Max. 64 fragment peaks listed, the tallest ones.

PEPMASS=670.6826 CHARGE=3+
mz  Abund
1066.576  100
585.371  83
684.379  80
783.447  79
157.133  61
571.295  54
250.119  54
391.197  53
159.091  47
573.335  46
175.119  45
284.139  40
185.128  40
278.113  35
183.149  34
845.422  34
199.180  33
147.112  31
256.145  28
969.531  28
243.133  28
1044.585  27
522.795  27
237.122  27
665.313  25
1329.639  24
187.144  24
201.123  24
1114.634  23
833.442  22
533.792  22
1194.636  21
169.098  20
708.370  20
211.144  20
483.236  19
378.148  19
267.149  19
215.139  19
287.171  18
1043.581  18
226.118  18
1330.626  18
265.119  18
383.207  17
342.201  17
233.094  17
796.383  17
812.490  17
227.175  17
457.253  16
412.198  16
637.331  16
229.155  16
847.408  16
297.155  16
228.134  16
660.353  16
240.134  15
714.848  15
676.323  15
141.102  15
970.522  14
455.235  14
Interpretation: NYLAPAWGAPWVINNPAR - 0.99
PTMs: none
Elemental formula: C95H136N26O23
Precursor error: -0.6 ppm
Organism: Mus musculus
Residues the ladder does not order: N1-Y2, A4-W7, G8-A9, N15-A17
Fragment ions:
- y1, 175.119
- y4, 457.253
- y5, 571.295
- y6, 684.379
- y7, 783.447
- y8, 969.531
- y9, 1066.576
- y9²⁺, 533.792
- y11, 1194.636
- b2, 278.113
- b3, 391.197
- a2, 250.119
- internal-GAP, 226.118
- internal-APA, 240.134
- internal-PWV, 383.207
- internal-PAWG, 412.198
- internal-PAWGA, 483.236
- immonium W, 159.091

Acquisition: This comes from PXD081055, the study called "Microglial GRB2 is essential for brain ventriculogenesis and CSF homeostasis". The sample was sourced from Mus musculus. Recorded for this sample: material: whole brain; genotype: microglia-specific Grb2 knockout (Cx3cr1-Cre Grb2 fl/fl); health: hydrocephalus. Enzyme: trypsin. Run on Q Exactive Plus, fragmented with HCD.